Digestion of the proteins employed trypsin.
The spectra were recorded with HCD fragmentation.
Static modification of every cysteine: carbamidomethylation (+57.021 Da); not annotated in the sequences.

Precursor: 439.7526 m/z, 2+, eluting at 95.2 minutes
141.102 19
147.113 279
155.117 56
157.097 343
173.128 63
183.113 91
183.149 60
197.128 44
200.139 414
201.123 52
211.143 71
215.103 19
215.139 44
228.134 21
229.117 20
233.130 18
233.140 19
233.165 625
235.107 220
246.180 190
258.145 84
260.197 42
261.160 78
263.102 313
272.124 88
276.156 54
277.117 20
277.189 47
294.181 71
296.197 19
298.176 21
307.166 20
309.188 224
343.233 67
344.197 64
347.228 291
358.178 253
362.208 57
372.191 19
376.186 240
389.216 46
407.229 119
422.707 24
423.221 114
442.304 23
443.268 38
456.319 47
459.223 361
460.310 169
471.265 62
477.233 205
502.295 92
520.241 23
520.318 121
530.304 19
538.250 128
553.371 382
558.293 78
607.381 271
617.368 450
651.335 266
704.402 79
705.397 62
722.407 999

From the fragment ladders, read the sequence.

For precursor m/z 439.7526 and charge 2+: neutral mass 877.491 Da.

The y series is read from the C-terminus and starts from water plus a proton (19.018):
y1 147.113: +128.095 = K
y2 246.180: +99.067 = V
y3 347.228: +101.048 = T
y4 460.310: +113.082 = L/I
y5 607.381: +147.071 = F
y6 722.407: +115.026 = D
Subtract the last y ion from the whole peptide (MH+): 156.09 = a gap consistent with R, or G + V

For the b series, read from the N-terminus and start from a proton (1.007):
b? 157.097: +156.090 = a gap consistent with R, or G + V
b? 272.124: +115.027 = D

Result: [156.090 Da]DFLTVK, incomplete where a mass is shown. L = Leu or Ile.

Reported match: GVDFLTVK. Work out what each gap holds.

GV weighs 156.090, for the gap of 156.090.
The whole peptide comes to 877.491 Da, against 877.491 measured.

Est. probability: 99%
Peak assignments: y_1 = 147.11, b_2 = 157.10, y_2 = 246.18, b_3 = 272.12, internal-FLT-H2O = 344.20, y_3 = 347.23, internal-FLT = 362.21, internal-DFL = 376.19, y_4-H2O = 442.30, y_4 = 460.31, internal-DFLT = 477.23, y_5 = 607.38, y_6-H2O = 704.40, y_6 = 722.41